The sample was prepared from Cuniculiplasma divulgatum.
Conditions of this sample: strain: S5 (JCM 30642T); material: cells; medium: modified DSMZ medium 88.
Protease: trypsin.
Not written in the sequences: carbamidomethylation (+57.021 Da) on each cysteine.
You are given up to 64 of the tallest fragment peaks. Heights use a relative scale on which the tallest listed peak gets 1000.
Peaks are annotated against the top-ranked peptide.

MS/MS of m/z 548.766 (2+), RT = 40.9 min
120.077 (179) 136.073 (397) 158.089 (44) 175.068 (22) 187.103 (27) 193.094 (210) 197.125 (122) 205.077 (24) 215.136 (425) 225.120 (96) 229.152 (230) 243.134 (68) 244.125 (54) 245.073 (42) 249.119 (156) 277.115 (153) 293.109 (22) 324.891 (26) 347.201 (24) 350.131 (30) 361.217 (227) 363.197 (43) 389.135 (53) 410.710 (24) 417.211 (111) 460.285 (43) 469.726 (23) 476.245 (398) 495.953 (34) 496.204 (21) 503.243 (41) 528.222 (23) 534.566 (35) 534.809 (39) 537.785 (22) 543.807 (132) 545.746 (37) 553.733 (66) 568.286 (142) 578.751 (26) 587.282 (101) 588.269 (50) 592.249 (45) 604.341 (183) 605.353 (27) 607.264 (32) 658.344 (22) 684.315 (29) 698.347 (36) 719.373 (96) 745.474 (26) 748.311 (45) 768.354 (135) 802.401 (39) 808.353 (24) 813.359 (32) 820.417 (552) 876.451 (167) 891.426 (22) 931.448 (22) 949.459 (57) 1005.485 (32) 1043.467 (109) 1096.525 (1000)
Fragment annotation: 347.201 (y3 +TAR) | 460.285 (y4 +L) | 604.341 (y6 +GS) | 719.373 (y7 +D) | 820.417 (y8 +T) | 410.710 (y8²⁺) | 949.459 (y9 +E) | 277.115 (b2 +FE) | 802.401 (y8-H2O) | 931.448 (y9-H2O) | 249.119 (a2) | 1096.525 (p)
Sequences that fit: {"FETDGSLTAR": "99%"}
Mods: none
Formula: C46H73N13O18
Calculated mass: 1095.5197 Da
Matched intensity: 35%
Cleavages seen: 6 of 9
Species: Cuniculiplasma divulgatum
Observed mass: 1095.517 Da
Order not fixed by the main ion series: G5-S6, T8-R10